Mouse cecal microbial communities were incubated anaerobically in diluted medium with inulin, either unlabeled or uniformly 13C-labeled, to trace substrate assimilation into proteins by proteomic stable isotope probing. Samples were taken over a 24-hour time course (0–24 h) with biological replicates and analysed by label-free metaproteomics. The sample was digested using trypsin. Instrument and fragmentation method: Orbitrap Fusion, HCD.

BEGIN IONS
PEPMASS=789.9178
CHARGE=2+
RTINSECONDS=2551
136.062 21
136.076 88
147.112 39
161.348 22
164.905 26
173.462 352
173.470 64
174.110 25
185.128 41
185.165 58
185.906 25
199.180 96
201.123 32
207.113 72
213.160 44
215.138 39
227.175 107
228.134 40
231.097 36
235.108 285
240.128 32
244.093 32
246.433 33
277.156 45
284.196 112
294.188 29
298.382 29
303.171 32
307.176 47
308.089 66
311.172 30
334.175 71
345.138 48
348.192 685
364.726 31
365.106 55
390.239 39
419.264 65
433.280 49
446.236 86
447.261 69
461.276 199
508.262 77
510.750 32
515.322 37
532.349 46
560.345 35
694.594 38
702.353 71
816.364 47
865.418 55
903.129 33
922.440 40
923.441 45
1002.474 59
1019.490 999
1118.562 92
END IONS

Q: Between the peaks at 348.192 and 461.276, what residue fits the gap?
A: Between the peaks lies a gap of 113.084, matching leucine or isoleucine (L/I), for which the residue mass is 113.084.

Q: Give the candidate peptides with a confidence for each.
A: AYILVPGYGAQGGQGK
Confidence: 99%
Runners-up: none

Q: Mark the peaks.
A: 136.08 = imm. Y; 147.11 = y1; 185.17 = internal-LV-CO; 199.18 = internal-IL-CO; 207.11 = a2; 213.16 = internal-LV; 227.18 = internal-IL; 235.11 = b2; 277.16 = internal-YI; 348.19 = b3; 390.24 = internal-YIL; 433.28 = a4; 446.24 = y5; 461.28 = b4; 532.35 = a5; 560.35 = b5; 702.35 = y8; 865.42 = y9; 922.44 = y10; 923.44 = y10 iso1; 1019.49 = y11; 1118.56 = y12

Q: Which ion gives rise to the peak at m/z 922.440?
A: m/z: 922.440 | Ion: y10 | Description: the last 10 residues (GYGAQGGQGK), charge 1+